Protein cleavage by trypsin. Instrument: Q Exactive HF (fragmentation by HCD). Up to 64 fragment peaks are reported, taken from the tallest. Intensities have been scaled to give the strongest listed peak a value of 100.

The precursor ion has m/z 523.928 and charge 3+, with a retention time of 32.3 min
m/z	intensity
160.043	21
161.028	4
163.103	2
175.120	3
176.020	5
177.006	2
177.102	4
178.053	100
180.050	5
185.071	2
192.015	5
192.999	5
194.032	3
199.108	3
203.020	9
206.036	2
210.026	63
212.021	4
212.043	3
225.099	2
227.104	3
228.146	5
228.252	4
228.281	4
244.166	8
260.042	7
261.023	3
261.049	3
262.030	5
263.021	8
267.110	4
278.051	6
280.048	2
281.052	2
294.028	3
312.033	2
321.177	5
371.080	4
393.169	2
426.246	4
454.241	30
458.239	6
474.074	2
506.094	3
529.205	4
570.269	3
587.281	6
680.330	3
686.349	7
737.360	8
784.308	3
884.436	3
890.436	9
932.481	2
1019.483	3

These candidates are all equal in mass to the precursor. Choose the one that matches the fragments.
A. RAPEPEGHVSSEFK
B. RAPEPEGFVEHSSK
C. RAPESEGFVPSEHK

B - RAPEPEGFVEHSSK. The counts of b and y ions that match are 7 for A, 12 for B and 3 for C.

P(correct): 0.99
Annotated peaks:
* 321.177 = y3
* 458.239 = y4
* 587.281 = y5
* 686.349 = y6
* 890.436 = y8
* 1019.483 = y9
* 228.146 = b2
* 163.103 = b3++
* 454.241 = b4
* 680.330 = b6
* 737.360 = b7
* 884.436 = b8
* 426.246 = a4